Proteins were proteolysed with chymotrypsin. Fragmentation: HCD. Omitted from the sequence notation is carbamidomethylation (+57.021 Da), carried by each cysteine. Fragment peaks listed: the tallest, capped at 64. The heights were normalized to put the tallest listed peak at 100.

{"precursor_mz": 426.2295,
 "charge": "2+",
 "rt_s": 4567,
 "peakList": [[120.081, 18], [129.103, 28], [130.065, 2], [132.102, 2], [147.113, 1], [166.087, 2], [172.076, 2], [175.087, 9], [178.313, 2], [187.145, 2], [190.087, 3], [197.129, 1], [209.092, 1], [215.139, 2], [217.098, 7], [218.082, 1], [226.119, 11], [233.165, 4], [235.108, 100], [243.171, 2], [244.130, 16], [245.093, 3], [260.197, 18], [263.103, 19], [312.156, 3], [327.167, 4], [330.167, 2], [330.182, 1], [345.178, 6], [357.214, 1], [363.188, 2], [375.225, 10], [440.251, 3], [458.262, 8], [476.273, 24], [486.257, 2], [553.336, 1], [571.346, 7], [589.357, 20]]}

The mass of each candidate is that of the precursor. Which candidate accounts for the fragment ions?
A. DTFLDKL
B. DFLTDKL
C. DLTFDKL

B - DFLTDKL. Matched fragment ions of the b and y series: 3 for A, 6 for B and 4 for C.

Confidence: 99%
Explained peaks: imm(F) = 120.081, y1 = 132.102, internal LT-CO = 187.145, internal LT-H2O = 197.129, internal LT = 215.139, a2 = 235.108, y2-NH3 = 243.171, internal DK = 244.130, b2-H2O = 245.093, y2 = 260.197, b2 = 263.103, internal LTD-H2O = 312.156, internal TDK-H2O = 327.167, internal LTD = 330.167, internal TDK = 345.178, y3-H2O = 357.214, y3 = 375.225, y4-H2O = 458.262, y4 = 476.273, y5-H2O = 571.346, y5 = 589.357